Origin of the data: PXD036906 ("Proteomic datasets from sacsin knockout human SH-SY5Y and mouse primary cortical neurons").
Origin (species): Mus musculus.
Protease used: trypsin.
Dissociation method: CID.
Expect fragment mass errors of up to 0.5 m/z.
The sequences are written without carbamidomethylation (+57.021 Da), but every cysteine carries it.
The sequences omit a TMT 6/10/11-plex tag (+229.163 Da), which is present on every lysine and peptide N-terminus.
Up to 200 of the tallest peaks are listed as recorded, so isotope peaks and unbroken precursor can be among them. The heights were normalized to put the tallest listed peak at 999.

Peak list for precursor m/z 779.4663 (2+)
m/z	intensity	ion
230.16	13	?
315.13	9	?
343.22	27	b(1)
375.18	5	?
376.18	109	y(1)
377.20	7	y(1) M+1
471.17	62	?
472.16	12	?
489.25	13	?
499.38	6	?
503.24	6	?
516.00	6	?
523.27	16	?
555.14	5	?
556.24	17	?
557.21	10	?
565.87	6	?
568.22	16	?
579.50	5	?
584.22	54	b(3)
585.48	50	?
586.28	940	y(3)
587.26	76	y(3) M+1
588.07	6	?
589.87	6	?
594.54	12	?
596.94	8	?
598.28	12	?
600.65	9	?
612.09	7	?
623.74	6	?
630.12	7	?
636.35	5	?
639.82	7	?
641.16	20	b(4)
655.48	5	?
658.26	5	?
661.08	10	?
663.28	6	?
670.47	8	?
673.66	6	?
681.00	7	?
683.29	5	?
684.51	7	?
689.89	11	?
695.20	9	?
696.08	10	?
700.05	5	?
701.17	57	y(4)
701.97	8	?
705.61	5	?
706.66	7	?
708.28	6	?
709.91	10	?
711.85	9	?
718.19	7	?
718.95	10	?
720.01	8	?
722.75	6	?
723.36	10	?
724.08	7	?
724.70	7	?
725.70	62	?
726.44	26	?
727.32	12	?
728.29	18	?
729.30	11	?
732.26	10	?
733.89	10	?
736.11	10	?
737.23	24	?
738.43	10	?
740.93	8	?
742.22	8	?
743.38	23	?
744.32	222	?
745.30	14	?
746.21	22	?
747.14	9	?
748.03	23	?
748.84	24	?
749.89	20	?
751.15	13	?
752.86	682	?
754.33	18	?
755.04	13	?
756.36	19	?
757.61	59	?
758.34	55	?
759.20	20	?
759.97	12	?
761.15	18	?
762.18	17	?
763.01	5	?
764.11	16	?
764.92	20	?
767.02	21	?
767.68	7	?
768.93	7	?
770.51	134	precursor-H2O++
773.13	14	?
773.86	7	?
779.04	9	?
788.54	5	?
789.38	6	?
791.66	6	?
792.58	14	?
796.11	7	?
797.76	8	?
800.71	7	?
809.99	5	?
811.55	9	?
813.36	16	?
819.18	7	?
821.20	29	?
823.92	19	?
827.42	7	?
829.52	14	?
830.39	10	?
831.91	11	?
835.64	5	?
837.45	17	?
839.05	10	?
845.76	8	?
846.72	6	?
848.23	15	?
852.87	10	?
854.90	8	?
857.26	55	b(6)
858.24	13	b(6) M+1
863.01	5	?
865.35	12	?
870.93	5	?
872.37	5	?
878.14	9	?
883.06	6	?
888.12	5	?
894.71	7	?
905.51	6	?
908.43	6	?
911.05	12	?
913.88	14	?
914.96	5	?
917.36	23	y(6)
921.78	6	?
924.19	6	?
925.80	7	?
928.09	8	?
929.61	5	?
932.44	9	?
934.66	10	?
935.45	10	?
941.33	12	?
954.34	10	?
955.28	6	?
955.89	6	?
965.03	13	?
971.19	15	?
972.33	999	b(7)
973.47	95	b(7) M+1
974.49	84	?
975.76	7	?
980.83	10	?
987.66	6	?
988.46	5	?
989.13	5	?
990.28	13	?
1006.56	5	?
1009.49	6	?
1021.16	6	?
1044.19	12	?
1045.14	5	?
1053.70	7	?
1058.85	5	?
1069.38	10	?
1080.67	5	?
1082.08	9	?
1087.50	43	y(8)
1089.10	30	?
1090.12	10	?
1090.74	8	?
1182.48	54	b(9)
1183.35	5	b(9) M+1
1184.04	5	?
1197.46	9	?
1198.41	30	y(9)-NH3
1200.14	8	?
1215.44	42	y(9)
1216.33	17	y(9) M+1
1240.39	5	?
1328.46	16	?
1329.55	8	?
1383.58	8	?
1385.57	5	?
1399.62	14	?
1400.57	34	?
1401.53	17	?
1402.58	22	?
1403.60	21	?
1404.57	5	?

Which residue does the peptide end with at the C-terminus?
Residue: lysine (K).

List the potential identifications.
IQLGSEDPIK
Certainty: 99%
Other candidates: none